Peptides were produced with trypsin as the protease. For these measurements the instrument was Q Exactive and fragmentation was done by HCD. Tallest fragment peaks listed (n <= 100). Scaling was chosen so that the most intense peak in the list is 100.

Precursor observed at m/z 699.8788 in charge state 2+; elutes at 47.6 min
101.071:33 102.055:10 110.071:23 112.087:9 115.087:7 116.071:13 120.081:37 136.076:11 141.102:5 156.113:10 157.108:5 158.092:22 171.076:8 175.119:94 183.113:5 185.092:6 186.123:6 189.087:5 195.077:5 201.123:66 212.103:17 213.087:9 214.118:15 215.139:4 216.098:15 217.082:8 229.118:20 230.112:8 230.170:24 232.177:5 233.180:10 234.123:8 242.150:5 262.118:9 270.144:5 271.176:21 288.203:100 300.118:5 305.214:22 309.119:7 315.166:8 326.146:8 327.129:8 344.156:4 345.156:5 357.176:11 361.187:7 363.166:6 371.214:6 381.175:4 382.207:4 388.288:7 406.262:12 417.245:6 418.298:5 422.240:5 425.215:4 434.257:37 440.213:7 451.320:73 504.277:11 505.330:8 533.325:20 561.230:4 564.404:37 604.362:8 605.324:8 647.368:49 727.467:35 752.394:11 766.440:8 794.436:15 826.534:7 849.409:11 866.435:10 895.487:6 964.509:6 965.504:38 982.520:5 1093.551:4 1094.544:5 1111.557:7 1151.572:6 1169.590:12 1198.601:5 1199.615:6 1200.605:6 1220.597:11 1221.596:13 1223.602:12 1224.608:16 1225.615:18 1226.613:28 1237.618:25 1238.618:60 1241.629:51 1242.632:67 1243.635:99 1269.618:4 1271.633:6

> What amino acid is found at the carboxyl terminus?
R, that is, arginine.

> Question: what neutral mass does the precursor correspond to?
1397.743 Da. Working: subtract the proton mass 1.00728 from the m/z, then multiply by 2.

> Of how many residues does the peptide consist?
9 residues.

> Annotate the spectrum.
175.119 y1, 288.203 y2, 417.245 y3, 504.277 y4, 605.324 y5, 752.394 y6, 866.435 y7, 965.504 y8, 434.257 b1, 533.325 b2, 647.368 b3, 794.436 b4, 895.487 b5, 982.520 b6, 1111.557 b7, 157.108 y1-H2O, 158.092 y1-NH3, 271.176 y2-NH3, 849.409 y7-NH3, 964.509 b6-H2O, 1093.551 b7-H2O, 406.262 a1, 505.330 a2, 766.440 a4, 345.156 int. NFT-H2O, 361.187 int. VNF, 363.166 int. NFT, 102.055 immonium E, 112.087 immonium R-NH3, 120.081 immonium F, 305.214 whole tag

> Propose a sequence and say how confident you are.
(tmtpro)-EVNFTSELR [0.99]

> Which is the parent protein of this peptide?
Targeting protein for Xklp2 (TPX2, Q9ULW0), residues 280 to 288.

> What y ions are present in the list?
y1, y2, y3, y4, y5, y6, y7 and y8.

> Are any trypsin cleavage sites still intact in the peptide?
No missed cleavages.